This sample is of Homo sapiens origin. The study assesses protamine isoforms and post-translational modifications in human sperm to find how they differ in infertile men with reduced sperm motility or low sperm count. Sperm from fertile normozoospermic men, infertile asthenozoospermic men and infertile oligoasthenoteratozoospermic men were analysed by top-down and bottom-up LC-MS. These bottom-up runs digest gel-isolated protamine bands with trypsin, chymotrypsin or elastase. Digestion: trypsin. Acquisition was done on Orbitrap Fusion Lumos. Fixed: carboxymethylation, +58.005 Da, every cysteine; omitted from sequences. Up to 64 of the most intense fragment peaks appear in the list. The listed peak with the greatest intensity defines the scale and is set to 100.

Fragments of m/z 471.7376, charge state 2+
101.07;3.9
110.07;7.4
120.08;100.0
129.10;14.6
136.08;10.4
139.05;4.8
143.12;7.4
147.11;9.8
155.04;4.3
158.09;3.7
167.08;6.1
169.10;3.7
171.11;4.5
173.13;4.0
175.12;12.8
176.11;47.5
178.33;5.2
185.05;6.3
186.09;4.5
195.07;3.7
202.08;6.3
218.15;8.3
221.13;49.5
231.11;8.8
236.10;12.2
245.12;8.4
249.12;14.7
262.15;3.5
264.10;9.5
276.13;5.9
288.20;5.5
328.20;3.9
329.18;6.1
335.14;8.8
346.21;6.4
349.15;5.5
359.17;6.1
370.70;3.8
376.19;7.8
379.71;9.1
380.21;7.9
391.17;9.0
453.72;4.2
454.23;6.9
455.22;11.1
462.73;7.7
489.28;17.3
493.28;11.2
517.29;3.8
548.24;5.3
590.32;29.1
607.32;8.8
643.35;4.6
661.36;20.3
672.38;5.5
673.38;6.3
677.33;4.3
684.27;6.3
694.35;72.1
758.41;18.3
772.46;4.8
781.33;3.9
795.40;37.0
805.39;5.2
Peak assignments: 147.11: y1 +K | 218.15: y2 +A | 346.21: y3 +Q | 493.28: y4 +F | 607.32: y5 +N | 694.35: y6 +S | 795.40: y7 +T | 249.12: b2 +FT | 129.10: y1-H2O | 328.20: y3-H2O | 329.18: y3-NH3 | 231.11: b2-H2O | 221.13: a2 | 462.73: prec-H2O++ | 202.08: internal-SN | 276.13: internal-FQ | 349.15: internal-SNF | 101.07: Q immonium | 120.08: F immonium
Assignment: FTSNFQAK, 99%
Error: -0.0 ppm; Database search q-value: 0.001; Protein: Testis-specific expressed protein 55 (TEX55, Q96M34); Taxon: Homo sapiens; Order not fixed by the main ion series: none